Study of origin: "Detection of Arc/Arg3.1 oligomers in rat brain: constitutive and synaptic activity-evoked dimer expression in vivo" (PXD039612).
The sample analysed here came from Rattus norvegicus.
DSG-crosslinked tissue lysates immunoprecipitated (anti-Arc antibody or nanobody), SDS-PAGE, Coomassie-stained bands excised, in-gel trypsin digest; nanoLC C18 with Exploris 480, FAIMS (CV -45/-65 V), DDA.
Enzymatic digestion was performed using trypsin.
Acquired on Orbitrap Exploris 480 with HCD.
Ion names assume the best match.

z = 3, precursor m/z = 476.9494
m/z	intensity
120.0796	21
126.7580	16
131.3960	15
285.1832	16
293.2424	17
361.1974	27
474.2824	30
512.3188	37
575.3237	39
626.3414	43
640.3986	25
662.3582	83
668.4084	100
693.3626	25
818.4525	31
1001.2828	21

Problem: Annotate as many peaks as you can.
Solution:
361.1974: y2
474.2824: y3
575.3237: y4
662.3582: y5
818.4525: y7
512.3188: b4
668.4084: b6

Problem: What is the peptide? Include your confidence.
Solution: LREIVGVSTIWR (confidence 99%)

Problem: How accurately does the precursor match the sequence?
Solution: A theoretical m/z of 476.9489 puts the error at +1.0 ppm.

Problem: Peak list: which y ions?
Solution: y2, y3, y4, y5 and y7.

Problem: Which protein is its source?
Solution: Acyl-CoA thioesterase 9 (Acot9, F7ETS0), residues 43 to 54.